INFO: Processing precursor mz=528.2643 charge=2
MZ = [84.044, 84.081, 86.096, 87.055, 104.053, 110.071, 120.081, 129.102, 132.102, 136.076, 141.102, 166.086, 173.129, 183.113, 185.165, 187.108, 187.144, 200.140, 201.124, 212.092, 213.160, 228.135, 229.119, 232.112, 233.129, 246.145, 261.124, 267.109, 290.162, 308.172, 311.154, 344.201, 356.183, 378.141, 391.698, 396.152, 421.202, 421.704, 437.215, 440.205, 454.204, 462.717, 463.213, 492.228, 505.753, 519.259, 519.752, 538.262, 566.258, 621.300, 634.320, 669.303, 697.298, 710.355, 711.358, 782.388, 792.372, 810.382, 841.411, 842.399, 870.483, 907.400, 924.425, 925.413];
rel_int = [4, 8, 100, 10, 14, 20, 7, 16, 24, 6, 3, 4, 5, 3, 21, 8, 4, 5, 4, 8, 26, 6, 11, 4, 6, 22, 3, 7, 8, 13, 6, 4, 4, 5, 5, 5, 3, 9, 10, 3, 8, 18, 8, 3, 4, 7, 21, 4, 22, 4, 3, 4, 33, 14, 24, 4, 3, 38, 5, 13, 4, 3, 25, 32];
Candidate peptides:
  GLHEEMLNL - 0.99
Mods: none
Theoretical neutral mass: 1054.5117 Da
Precursor mass error: +2.2 ppm
Share of listed intensity explained: 61%
Cleavages seen: 6 of 8
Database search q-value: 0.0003
Organism: Homo sapiens
Order not shown by the fragments: G1-H3
Peak annotations:
imm L/I: 86.096
b7: 810.382
b6: 697.298
b8: 924.425
y1: 132.102
y2: 246.145
b5: 566.258
p-NH3++: 519.752
imm H: 110.071
b8++: 462.717
imm M: 104.053
b3: 308.172
y2-NH3: 229.119
imm N: 87.055
b4: 437.215
b3-H2O: 290.162
b8-NH3++: 454.204
int(HE): 267.109
p-H2O++: 519.259
y2-H2O: 228.135
int(HEE-H2O): 378.141
int(HEE): 396.152
a6: 669.303
a7: 782.388
imm E-H2O: 84.044
a5: 538.262
b8-NH3: 907.400
b7-H2O: 792.372

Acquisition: Sample from Homo sapiens. The sample: run type: fraction series; strain: SK-N-MC expressing HLA-A*02:01; material: cells; health: Ewing sarcoma; treatment: interferon gamma; dose: 100 IU/mL; time: 24 h; extract: HLA class I peptides (bb7.2 immunoprecipitation); fraction: 3. The peptides were measured without protease digestion. Tandem mass spectra were obtained on Orbitrap Fusion by means of HCD fragmentation.